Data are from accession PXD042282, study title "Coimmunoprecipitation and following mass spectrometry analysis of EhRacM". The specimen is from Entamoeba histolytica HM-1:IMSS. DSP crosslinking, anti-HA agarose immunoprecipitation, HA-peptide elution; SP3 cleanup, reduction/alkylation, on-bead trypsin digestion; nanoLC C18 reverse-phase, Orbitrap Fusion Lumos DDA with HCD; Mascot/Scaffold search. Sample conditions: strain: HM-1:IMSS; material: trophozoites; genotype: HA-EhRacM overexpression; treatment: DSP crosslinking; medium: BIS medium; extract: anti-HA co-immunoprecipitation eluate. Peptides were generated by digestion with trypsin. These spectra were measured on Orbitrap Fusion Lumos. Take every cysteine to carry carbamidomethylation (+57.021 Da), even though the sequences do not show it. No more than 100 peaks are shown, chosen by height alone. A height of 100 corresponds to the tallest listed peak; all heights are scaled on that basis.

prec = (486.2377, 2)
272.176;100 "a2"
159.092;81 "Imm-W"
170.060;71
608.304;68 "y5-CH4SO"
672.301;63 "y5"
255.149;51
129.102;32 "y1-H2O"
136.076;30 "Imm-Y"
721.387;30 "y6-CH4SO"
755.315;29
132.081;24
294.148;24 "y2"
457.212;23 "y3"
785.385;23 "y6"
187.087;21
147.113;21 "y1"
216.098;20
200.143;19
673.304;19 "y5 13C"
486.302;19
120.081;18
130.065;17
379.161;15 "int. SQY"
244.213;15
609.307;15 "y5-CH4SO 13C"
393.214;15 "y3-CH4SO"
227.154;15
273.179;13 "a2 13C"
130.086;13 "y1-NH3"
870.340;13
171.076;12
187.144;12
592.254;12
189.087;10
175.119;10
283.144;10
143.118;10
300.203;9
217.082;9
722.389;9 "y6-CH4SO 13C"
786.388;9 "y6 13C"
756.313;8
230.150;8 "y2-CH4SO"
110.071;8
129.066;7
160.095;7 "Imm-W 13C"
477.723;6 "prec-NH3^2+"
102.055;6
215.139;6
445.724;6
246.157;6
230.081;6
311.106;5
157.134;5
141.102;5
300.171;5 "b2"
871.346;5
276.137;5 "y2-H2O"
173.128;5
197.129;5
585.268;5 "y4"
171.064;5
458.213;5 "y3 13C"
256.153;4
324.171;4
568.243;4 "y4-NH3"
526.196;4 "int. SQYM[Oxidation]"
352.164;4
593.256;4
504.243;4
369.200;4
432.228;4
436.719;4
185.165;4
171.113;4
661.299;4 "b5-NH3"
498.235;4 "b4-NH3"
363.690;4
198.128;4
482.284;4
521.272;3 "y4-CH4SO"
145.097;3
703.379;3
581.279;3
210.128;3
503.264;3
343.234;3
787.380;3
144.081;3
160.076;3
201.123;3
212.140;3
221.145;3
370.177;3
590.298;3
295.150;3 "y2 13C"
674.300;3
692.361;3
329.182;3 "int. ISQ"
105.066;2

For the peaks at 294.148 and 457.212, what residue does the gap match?
Subtraction gives 163.064, which matches the residue mass of tyrosine (Y) (163.063).

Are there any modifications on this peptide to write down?
Yes, it carries oxidation on M6.

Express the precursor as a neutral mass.
Result 970.461 Da; calc: (m/z − 1.00728) × 2.

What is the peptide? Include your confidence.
{"WISQYM[Oxidation]K": "99%"}

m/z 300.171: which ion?
m/z 300.171, ion b2, the first 2 residues (WI), charge 1+.

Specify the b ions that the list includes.
b2.

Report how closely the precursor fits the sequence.
Calc. m/z 486.2364, error +2.7 ppm.